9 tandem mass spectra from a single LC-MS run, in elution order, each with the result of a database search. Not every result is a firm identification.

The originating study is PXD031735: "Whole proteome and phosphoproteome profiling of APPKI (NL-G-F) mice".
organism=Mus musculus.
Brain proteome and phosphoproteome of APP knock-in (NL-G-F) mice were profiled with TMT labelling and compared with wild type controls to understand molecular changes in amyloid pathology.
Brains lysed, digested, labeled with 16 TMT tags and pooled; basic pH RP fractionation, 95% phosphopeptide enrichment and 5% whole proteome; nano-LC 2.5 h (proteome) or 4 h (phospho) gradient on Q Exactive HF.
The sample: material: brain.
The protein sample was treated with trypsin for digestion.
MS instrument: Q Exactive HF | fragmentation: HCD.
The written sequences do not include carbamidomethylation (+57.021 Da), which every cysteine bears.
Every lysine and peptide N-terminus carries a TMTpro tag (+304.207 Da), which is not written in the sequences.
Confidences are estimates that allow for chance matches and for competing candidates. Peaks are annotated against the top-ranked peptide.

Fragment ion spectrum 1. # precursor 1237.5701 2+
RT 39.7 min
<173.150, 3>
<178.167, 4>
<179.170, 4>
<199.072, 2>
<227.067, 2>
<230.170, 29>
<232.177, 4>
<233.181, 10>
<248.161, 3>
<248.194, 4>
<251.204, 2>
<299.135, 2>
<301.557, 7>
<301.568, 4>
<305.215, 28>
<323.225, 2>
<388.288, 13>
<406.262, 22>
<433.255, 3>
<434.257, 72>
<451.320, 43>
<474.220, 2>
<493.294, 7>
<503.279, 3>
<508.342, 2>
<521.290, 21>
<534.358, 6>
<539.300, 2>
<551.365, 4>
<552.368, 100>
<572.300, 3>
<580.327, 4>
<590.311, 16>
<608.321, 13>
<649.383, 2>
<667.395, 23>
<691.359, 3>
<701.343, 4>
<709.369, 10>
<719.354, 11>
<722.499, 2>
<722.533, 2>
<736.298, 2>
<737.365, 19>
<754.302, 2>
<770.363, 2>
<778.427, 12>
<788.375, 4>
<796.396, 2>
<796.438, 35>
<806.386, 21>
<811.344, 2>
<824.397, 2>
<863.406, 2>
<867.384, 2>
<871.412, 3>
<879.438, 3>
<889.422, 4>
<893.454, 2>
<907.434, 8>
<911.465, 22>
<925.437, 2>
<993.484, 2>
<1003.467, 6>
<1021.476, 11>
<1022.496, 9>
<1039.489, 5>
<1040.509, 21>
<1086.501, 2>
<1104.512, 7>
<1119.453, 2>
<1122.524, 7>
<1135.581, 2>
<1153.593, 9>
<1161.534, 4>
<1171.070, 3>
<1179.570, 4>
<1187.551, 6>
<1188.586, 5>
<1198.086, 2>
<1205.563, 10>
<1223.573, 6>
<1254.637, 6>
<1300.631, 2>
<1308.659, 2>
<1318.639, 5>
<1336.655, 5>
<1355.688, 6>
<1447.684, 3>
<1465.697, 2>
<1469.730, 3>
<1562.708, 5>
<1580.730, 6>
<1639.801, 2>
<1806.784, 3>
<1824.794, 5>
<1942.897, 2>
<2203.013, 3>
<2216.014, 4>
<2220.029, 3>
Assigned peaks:
y1	451.32
y2	552.37
y3	667.40
y4	796.44
y5	911.47
y6	1040.51
y7	1153.59
y8	1254.64
y9	1355.69
y10	1469.73
b1	434.26
b2	521.29
b3	608.32
b4	737.37
b5	824.40
b7	1119.45
y2-H2O	534.36
y3-H2O	649.38
y4-H2O	778.43
y5-H2O	893.45
y6-H2O	1022.50
y7-H2O	1135.58
y12-H3PO4	1639.80
y15-H3PO4	1942.90
b2-H2O	503.28
b3-H2O	590.31
b4-H2O	719.35
b5-H2O	806.39
b6-H3PO4	907.43
b7-H3PO4	1021.48
b8-H3PO4	1122.52
b9-H3PO4	1223.57
b10-H3PO4	1336.66
b11-H3PO4	1465.70
b12-H3PO4	1580.73
b14-H3PO4	1824.79
a1	406.26
a2	493.29
a3	580.33
a4	709.37
a5	796.40
parent-H3PO4++	1188.59
intact tag	305.22
Proposed peptide: ESSEST(+79.97)NTTIEDEDTK (85%); or ESSES(+79.97)TNTTIEDEDTK (10%)
Formula: C85[13C]14H163N20[15N]4O46P | Calculated mass: 2473.1242 Da | Mass error: +0.6 ppm | Share of listed intensity explained: 73% | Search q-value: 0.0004 | Observed mass: 2473.126 Da

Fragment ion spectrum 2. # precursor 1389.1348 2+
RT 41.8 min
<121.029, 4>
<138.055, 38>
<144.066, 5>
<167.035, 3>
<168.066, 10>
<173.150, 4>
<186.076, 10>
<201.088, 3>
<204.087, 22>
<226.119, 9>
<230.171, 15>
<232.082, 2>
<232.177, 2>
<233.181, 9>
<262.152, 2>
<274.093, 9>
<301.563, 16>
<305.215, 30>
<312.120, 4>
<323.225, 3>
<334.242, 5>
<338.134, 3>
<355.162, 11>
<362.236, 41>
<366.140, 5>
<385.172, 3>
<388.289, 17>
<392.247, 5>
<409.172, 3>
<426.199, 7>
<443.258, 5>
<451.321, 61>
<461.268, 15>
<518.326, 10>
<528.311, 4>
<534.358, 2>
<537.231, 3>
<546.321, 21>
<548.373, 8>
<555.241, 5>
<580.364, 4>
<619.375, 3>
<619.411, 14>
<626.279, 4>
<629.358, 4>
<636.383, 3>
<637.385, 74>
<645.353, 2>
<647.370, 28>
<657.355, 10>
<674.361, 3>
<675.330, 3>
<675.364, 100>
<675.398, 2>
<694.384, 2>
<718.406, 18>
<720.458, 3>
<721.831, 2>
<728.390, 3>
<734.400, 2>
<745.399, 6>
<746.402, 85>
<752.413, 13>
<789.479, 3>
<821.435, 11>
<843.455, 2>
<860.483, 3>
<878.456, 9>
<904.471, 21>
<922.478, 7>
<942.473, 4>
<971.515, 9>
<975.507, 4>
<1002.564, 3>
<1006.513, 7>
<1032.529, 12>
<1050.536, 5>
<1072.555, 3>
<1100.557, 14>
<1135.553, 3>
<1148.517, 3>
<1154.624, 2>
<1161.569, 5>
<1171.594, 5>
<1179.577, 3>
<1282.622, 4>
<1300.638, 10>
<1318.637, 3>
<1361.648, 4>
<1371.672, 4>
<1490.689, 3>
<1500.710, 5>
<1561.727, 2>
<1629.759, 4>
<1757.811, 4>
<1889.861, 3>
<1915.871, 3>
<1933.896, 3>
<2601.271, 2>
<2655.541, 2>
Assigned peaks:
y1	451.32
y2	580.36
y3	637.39
y4	752.41
y8	1148.52
b1	362.24
b3	546.32
b4	675.36
b5	746.40
b6	843.46
b7	971.52
b8	1100.56
b9	1171.59
b10	1300.64
b11	1371.67
b12	1500.71
b13	1629.76
b15	1757.81
y3-H2O	619.38
y4-H2O	734.40
y5-H3PO4	821.44
y6-H3PO4	922.48
y8-H3PO4	1050.54
y9-H3PO4	1179.58
y16-H3PO4	1933.90
b3-H2O	528.31
b4-H2O	657.36
b5-H2O	728.39
b10-H2O	1282.62
a1	334.24
a3	518.33
a4	647.37
a5	718.41
a8	1072.56
internal EA	201.09
internal PQ	226.12
internal PQE	355.16
internal PSEA	385.17
internal EAPQ	426.20
internal PQEAE	555.24
internal PQEAEA	626.28
intact tag	305.22
Proposed peptide: GPSEAPQEAEAEEGATS(+79.97)DGEK (95%); or GPSEAPQEAEAEEGAT(+79.97)SDGEK (5%)
Formula: C99[13C]14H180N25[15N]4O49P | Calculated mass: 2776.2573 Da | Mass error: -0.8 ppm | Share of listed intensity explained: 64% | Observed mass: 2776.255 Da

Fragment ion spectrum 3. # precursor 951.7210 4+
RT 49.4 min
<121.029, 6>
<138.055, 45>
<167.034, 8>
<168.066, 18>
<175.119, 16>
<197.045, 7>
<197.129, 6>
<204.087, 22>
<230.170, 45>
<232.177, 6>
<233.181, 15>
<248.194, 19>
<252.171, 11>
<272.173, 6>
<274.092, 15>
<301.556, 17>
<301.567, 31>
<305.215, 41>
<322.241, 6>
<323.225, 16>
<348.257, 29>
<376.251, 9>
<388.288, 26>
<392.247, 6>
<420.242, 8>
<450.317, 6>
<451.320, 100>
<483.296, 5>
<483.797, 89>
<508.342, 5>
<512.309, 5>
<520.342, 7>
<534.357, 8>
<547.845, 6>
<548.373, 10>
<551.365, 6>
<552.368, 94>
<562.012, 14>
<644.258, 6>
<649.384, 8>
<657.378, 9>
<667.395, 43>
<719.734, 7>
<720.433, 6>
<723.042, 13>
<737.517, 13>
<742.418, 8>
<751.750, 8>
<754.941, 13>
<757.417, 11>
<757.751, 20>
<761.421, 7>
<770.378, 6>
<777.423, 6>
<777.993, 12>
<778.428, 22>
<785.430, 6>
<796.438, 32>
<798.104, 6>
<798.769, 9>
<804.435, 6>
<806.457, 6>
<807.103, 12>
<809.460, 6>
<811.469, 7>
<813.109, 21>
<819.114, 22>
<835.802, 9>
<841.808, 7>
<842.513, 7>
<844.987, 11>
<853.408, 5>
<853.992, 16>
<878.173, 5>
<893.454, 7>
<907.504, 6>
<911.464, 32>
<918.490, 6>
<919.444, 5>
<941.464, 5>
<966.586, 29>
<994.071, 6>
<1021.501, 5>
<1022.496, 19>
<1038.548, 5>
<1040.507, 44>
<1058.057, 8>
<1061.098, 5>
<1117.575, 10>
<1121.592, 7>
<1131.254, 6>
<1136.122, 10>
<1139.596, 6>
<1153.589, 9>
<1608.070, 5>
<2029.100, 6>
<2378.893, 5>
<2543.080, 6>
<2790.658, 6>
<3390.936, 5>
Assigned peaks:
y1	451.32
y2	552.37
y3	667.40
y4	796.44
y5	911.46
y6	1040.51
y7	1153.59
b1	737.52
b3	966.59
b3++	483.80
b4++	512.31
b6++	777.99
b7++	842.51
b7+++	562.01
b10++	994.07
y2-H2O	534.36
y3-H2O	649.38
y4-H2O	778.43
y5-H2O	893.45
y6-H2O	1022.50
b13-H3PO4++	1136.12
intact tag	305.22
Proposed peptide: KNDGVKESSES(+79.97)TNT(+79.97)TIEDEDTK (30%); or KNDGVKESSEST(+79.97)NT(+79.97)TIEDEDTK (20%); or KNDGVKESSES(+79.97)TNTT(+79.97)IEDEDTK (15%); or KNDGVKESSEST(+79.97)NTT(+79.97)IEDEDTK (10%)
Observed mass: 3802.855 Da

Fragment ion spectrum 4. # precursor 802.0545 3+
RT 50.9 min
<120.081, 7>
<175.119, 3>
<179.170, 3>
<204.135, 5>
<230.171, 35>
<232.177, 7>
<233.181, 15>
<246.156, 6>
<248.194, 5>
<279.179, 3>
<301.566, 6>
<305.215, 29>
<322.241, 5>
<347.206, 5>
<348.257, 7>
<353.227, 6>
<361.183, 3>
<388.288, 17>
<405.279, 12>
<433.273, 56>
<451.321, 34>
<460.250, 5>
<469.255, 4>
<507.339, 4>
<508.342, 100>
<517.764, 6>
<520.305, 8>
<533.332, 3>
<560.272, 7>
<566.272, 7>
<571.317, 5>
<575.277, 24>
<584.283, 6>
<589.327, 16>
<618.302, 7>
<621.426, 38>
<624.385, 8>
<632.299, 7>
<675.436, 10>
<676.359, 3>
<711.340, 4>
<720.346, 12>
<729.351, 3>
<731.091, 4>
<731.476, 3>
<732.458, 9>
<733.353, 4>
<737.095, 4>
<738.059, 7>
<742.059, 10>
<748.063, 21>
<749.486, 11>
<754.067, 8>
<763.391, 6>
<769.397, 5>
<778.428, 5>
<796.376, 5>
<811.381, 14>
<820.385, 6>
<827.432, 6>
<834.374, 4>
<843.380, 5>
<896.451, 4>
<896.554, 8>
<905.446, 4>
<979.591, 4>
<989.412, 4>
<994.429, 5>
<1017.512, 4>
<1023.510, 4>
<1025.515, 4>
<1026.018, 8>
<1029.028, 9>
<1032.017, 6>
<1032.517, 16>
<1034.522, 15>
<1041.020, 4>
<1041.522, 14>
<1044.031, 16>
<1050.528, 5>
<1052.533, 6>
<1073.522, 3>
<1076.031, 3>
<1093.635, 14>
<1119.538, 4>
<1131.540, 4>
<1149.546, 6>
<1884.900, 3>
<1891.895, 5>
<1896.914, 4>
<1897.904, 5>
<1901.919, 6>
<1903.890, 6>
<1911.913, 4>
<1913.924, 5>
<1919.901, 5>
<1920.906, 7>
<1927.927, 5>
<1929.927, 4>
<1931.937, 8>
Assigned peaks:
y1	451.32
y2	508.34
y3	621.43
y4	749.49
y5	896.55
b1	433.27
b2	520.31
y4-H2O	731.48
y4-NH3	732.46
y6-CH4SO	979.59
y7-CH4SO	1093.64
b3-H3PO4	589.33
b4-H3PO4	676.36
b5-H3PO4	763.39
b6-H3PO4++	460.25
b7-H3PO4	1034.52
b7-H3PO4++	517.76
b8-H3PO4	1149.55
b8-H3PO4++	575.28
b9-H3PO4++	632.30
b12-H3PO4++	843.38
a1	405.28
parent-H3PO4+++	769.40
parent-NH3+++	796.38
imm F	120.08
intact tag	305.22
Proposed peptide: QSS(+79.97)SSRDDNM(+15.99)FQIGK (65%); or QSSSS(+79.97)RDDNM(+15.99)FQIGK (15%); or QSSS(+79.97)SRDDNM(+15.99)FQIGK (15%)
Observed mass: 2403.142 Da

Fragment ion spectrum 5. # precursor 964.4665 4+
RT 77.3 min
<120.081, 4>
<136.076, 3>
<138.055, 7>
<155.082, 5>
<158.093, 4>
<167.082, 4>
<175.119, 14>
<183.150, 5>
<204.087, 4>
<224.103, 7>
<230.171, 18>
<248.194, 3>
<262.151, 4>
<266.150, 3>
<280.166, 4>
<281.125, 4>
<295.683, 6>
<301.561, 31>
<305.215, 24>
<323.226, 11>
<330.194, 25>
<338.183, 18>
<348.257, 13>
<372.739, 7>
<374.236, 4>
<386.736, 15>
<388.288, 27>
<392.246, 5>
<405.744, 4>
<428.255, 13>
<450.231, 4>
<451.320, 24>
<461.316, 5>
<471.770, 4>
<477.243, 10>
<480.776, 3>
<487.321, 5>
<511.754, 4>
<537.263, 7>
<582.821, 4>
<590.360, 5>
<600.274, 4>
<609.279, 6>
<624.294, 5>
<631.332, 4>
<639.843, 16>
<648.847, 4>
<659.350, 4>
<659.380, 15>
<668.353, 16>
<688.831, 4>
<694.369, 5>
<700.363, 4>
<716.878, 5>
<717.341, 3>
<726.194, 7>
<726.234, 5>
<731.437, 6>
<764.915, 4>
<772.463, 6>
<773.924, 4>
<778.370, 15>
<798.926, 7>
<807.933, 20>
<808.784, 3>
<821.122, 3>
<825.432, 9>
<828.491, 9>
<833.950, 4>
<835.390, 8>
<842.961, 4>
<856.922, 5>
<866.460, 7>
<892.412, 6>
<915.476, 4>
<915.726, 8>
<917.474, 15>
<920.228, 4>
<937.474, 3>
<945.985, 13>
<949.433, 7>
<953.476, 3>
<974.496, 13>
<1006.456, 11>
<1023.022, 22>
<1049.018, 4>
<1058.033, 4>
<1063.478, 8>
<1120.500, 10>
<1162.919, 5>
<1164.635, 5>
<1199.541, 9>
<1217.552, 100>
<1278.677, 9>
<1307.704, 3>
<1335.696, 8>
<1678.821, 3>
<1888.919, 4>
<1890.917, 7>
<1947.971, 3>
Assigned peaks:
y1	175.12
y2	262.15
y4	450.23
y5	537.26
y6	624.29
y8	778.37
y9	835.39
y10	892.41
y11	949.43
y12	1006.46
y13	1063.48
y14	1120.50
y15	1217.55
y15++	609.28
y16++	825.43
y18++	917.47
y19++	945.99
y20	1947.97
y20++	974.50
y21++	1023.02
b1	461.32
b2	590.36
b2++	295.68
b9++	688.83
b10++	717.34
y1-NH3	158.09
y15-H2O	1199.54
y15-H2O++	600.27
y19-NH3++	937.47
b3-H3PO4	659.38
b3-H3PO4++	330.19
b4-H3PO4	772.46
b4-H3PO4++	386.74
b5-H2O	953.48
b5-H2O++	477.24
b6-H3PO4++	480.78
b8-H3PO4	1164.64
b8-H3PO4++	582.82
b9-H3PO4	1278.68
b9-H3PO4++	639.84
b10-H3PO4	1335.70
b10-H3PO4++	668.35
b11-H3PO4++	716.88
b13-H3PO4++	856.92
internal GP	155.08
internal PGGPSK	828.49
imm F	120.08
intact tag	305.22
Proposed peptide: RES(+79.97)LTSFGNGPLS(+79.97)PGGPSKPGGGGGGPGSSSTSR (99%)
Formula: C143[13C]14H256N44[15N]4O60P2 | Calculated mass: 3853.8283 Da | Mass error: +2.2 ppm | Share of listed intensity explained: 58% | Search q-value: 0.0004 | Observed mass: 3853.837 Da

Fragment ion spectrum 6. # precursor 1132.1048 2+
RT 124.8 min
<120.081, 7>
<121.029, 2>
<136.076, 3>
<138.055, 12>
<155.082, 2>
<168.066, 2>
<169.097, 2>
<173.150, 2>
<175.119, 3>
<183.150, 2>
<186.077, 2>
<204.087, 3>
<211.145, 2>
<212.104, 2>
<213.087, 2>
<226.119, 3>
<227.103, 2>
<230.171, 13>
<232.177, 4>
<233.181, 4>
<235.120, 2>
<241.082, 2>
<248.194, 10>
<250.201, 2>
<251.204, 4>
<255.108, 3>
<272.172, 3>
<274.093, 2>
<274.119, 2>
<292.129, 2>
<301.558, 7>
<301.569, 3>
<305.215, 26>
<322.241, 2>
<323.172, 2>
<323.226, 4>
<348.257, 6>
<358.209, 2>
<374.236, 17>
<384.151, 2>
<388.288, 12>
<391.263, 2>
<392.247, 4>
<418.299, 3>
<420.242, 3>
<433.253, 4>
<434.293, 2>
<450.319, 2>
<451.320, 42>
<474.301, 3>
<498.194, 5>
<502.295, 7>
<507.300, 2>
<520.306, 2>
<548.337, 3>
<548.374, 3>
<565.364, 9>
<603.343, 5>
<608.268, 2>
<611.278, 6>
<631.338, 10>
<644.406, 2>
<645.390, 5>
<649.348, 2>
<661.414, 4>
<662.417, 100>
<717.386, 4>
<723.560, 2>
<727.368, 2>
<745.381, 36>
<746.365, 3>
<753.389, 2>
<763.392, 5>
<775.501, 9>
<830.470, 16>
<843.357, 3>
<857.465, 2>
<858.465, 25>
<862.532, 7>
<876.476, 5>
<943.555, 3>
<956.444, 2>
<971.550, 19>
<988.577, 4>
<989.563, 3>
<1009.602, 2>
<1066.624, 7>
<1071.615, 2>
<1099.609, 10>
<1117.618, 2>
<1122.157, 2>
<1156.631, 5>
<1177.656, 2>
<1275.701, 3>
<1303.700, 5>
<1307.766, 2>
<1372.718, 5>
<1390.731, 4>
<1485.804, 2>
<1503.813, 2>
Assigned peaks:
y1	451.32
y2	565.36
y3	662.42
y4	775.50
y5	862.53
y6	1009.60
y7	1066.62
y9	1307.77
b4	843.36
b5	956.44
y1-NH3	434.29
y2-NH3	548.34
y3-H2O	644.41
y3-NH3	645.39
y8-NH3	1177.66
b2-H3PO4	502.30
b3-H3PO4	631.34
b4-H3PO4	745.38
b5-H3PO4	858.47
b6-H3PO4	971.55
b7-H3PO4	1099.61
b8-H3PO4	1156.63
b9-H3PO4	1303.70
b10-H3PO4	1390.73
b11-H3PO4	1503.81
internal LP-CO	183.15
internal LP	211.15
internal PN	212.10
internal GFS-H2O	274.12
internal GFS	292.13
imm F	120.08
intact tag	305.22
Proposed peptide: S(+79.97)QENILQGFSLPNK (99%)
Formula: C85[13C]14H162N21[15N]4O32P | Calculated mass: 2262.1906 Da | Mass error: +1.9 ppm | Share of listed intensity explained: 58% | Observed mass: 2262.195 Da

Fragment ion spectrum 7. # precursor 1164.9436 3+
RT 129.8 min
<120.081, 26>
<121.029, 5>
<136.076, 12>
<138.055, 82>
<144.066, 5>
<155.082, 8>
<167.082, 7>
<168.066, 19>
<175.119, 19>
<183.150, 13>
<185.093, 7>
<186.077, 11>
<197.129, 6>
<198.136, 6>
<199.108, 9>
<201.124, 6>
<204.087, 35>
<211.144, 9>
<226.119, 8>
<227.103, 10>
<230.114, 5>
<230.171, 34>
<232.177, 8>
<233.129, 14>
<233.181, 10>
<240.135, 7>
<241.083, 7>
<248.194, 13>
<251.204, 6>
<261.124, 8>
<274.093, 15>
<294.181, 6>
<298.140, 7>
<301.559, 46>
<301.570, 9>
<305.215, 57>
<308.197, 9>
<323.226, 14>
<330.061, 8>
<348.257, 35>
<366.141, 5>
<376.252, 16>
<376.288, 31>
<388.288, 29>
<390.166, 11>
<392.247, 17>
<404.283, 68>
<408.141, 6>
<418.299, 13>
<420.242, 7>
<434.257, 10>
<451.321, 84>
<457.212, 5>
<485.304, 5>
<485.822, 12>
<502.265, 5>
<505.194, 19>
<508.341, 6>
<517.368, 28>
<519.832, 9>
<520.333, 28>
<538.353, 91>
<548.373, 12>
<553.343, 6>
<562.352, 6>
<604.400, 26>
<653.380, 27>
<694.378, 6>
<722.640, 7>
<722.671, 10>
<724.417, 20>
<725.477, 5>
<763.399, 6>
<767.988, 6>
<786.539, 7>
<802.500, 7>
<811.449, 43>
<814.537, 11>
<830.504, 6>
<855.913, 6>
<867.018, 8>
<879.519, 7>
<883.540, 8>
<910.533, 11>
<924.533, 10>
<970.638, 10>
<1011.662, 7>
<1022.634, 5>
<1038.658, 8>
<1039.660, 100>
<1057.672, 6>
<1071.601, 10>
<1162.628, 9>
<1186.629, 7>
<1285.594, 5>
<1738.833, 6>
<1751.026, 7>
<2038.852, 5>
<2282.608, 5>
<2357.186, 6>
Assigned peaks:
y1	451.32
y2	538.35
y3	653.38
y4	724.42
y5	811.45
y6	924.53
y7	1071.60
y8	1186.63
b1	404.28
b2	517.37
b3	604.40
b5	814.54
b6	970.64
b6++	485.82
b7	1057.67
b12++	767.99
b7-H2O	1039.66
b13-H3PO4++	802.50
b14-H3PO4++	867.02
b15-H3PO4++	910.53
b19-H3PO4++	1162.63
a1	376.29
a5	786.54
internal SP-H2O	167.08
internal PL-CO	183.15
internal SP	185.09
internal LS	201.12
internal PL	211.14
internal PY-CO	233.13
internal PY	261.12
internal PPL	308.20
internal PYE	390.17
internal YED	408.14
internal PYED	505.19
imm F	120.08
imm Y	136.08
intact tag	305.22
Proposed peptide: VLSPLRSPPLLGS(+79.97)ESPYEDFLSADSK (75%); or VLSPLRS(+79.97)PPLLGSESPYEDFLSADSK (15%); or VLSPLRSPPLLGSES(+79.97)PYEDFLSADSK (10%)
Observed mass: 3491.809 Da

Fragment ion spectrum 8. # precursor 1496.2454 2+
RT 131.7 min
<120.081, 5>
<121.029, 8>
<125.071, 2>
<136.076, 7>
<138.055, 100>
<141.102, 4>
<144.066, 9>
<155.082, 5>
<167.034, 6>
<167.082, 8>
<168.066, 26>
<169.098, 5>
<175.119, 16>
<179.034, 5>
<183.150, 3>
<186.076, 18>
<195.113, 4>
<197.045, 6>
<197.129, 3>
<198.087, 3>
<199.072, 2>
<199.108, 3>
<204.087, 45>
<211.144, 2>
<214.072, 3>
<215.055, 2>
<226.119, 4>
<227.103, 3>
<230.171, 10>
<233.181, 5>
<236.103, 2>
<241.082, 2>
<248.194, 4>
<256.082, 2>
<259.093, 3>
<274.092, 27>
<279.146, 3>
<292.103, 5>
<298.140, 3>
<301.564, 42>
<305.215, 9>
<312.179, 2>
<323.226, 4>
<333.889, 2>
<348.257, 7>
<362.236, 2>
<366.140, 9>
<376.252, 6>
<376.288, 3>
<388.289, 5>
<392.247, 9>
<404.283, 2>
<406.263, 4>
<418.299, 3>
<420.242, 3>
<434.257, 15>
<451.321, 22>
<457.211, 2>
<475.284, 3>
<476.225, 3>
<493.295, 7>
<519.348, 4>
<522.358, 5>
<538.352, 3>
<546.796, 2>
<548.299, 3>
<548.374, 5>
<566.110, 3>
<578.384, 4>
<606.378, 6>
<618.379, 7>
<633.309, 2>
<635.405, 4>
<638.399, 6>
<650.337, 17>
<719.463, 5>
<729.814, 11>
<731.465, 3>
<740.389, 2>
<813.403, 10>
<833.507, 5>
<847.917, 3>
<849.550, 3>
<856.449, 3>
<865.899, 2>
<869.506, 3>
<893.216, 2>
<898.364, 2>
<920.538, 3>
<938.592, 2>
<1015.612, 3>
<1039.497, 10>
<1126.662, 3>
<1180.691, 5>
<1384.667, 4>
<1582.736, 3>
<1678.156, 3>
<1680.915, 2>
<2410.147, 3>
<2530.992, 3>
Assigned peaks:
y1	175.12
y2	312.18
y6	650.34
y7	813.40
y9	1039.50
b1	392.25
b2	493.30
b3	606.38
b4	719.46
b5	833.51
b6	920.54
b8	1180.69
y6-NH3	633.31
y12-H3PO4	1384.67
b2-H2O	475.28
b7-H2O	1015.61
a3	578.38
imm F	120.08
imm Y	136.08
intact tag	305.22
Proposed peptide: STLINSLFLTDLYS(+79.97)PEYPGPSHR (85%); or STLINSLFLT(+79.97)DLYSPEYPGPSHR (15%)
Formula: C127[13C]7H205N30[15N]2O43P | Calculated mass: 2990.4751 Da | Mass error: +0.4 ppm | Share of listed intensity explained: 19% | Observed mass: 2990.476 Da

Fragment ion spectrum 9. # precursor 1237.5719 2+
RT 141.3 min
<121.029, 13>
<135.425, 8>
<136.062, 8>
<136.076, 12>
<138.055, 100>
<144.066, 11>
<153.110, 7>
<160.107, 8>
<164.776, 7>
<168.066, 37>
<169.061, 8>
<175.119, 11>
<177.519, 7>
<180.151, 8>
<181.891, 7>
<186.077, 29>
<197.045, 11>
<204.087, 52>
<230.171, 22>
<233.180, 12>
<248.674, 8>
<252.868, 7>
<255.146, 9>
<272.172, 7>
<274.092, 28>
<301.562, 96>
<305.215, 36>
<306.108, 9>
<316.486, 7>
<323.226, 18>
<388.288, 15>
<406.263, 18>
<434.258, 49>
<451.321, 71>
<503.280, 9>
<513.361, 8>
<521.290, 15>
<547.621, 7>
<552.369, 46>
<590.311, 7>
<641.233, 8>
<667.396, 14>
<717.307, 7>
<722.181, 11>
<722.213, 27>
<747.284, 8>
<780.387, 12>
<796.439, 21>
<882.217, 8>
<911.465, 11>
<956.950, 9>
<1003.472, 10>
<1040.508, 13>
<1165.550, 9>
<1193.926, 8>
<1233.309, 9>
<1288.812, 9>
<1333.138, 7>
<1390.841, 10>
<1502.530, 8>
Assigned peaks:
y1	451.32
y2	552.37
y3	667.40
y4	796.44
y5	911.47
y6	1040.51
b1	434.26
b2	521.29
b2-H2O	503.28
b3-H3PO4	590.31
a1	406.26
intact tag	305.22
Proposed peptide: ESS(+79.97)ESTNTTIEDEDTK (60%); or ESSES(+79.97)TNTTIEDEDTK (30%); or ESSEST(+79.97)NTTIEDEDTK (5%)
Observed mass: 2473.129 Da